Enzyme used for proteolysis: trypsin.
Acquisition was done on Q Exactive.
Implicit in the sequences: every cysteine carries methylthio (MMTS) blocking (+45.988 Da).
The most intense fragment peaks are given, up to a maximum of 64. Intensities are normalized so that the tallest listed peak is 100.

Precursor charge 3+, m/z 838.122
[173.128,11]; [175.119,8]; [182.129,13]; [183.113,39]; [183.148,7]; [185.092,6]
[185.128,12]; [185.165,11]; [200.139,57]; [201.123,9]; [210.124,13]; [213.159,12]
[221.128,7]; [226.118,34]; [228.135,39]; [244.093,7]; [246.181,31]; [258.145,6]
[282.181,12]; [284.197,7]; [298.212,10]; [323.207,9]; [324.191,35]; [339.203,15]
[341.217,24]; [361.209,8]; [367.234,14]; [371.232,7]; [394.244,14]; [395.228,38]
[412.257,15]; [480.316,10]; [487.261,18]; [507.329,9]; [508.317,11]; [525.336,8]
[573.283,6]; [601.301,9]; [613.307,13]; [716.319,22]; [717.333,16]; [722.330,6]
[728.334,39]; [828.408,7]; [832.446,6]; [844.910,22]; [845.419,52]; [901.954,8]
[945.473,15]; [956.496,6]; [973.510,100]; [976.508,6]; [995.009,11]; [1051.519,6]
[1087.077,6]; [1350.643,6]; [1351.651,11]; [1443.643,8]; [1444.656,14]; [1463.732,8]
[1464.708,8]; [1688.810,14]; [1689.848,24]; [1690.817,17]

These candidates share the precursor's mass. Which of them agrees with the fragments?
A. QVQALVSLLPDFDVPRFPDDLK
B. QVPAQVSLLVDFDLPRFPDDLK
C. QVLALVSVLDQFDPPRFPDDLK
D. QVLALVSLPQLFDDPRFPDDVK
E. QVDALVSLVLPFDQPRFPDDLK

D
Ion matches (b and y): 2 for A, 1 for B, 4 for C, 13 for D and 1 for E.

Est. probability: 0.99
Identified fragments:
* 173.128 = SL-CO internal
* 183.113 = SL-H2O internal
* 185.128 = LA internal
* 185.165 = VL-CO internal
* 200.139 = a2+
* 201.123 = SL internal
* 210.124 = b2-H2O+
* 213.159 = VL internal
* 226.118 = PQ internal
* 228.135 = b2+
* 246.181 = y2+
* 284.197 = VLA internal
* 298.212 = LAL internal
* 323.207 = b3-H2O+
* 324.191 = b3-NH3+
* 339.203 = LPQ internal
* 341.217 = b3+
* 361.209 = y3+
* 371.232 = ALVS internal
* 394.244 = b4-H2O+
* 395.228 = b4-NH3+
* 412.257 = b4+
* 487.261 = y8++
* 507.329 = b5-H2O+
* 508.317 = b5-NH3+
* 525.336 = b5+
* 573.283 = y5+
* 601.301 = PQLFD internal
* 613.307 = PRFPD internal
* 728.334 = PRFPDD internal
* 832.446 = parent-NH3+++
* 844.910 = y14++
* 956.496 = y8-NH3+
* 973.510 = y8+
* 1350.643 = y11+
* 1463.732 = y12+
* 1688.810 = y14+